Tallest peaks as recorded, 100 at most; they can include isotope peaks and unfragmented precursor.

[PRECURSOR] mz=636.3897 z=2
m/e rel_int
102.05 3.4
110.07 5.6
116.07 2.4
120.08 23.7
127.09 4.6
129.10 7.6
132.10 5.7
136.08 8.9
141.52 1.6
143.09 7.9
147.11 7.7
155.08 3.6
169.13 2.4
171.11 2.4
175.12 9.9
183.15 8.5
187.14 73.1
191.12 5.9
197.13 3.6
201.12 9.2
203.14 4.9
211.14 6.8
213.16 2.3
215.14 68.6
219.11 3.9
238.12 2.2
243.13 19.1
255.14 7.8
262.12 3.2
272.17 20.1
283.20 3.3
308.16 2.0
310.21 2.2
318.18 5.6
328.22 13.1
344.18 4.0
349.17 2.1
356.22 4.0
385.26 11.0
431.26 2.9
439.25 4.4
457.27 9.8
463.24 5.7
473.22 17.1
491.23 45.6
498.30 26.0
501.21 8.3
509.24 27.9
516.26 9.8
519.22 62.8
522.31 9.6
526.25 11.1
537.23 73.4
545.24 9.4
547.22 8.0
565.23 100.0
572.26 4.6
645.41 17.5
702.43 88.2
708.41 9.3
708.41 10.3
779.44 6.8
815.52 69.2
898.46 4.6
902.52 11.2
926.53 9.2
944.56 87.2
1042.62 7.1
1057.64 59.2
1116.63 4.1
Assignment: TLIELGFIIPR 0.99
Mods: none | Calculated mass: 1270.7649 Da | Matched intensity: 52% | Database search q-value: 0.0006 | Neutral mass: 1270.765 Da
Peak annotations: y6 at 702.43, y8 at 944.56, a2 at 187.14, y7 at 815.52, b2 at 215.14, y9 at 1057.64, imm F at 120.08, y2 at 272.17, int IE at 243.13, y5 at 645.41, b3 at 328.22, y3 at 385.26, y1 at 175.12, b4 at 457.27, y8-H2O at 926.53, int IP-CO at 183.15, y2-NH3 at 255.14, int IP at 211.14, int LGF at 318.18, b4-H2O at 439.25, int LIE at 356.22, b2-H2O at 197.13, int LGFI at 431.26, int LG at 171.11, b3-H2O at 310.21

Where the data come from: Enzyme used for proteolysis: trypsin.